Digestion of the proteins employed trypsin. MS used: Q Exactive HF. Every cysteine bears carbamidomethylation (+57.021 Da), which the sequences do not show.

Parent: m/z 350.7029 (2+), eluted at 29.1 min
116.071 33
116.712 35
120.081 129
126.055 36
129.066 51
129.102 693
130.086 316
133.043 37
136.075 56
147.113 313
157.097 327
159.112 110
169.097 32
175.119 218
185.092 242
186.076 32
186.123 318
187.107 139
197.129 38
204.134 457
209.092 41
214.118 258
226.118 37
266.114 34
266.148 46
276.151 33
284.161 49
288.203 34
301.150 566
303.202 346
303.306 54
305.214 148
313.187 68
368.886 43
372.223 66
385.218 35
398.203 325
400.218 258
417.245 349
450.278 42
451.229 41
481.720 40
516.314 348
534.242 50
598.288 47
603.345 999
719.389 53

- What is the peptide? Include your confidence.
  PSVNVGK
Estimated probability: 99%
Also possible: none

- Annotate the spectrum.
  147.11,y(1)
204.13,y(2)
303.20,y(3)
417.25,y(4)
516.31,y(5)
603.35,y(6)
185.09,b(2)
284.16,b(3)
398.20,b(4)
129.10,y(1)-H2O
130.09,y(1)-NH3
186.12,y(2)-H2O
187.11,y(2)-NH3
400.22,y(4)-NH3
266.15,b(3)-H2O
157.10,a(2)
214.12,internal-VN
301.15,internal-SVN
313.19,internal-VNV

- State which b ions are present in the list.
  b2, b3 and b4.

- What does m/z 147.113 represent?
  Ion y(1) is the peak at m/z 147.113: the last residue (K), charge 1+.

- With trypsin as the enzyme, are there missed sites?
  None.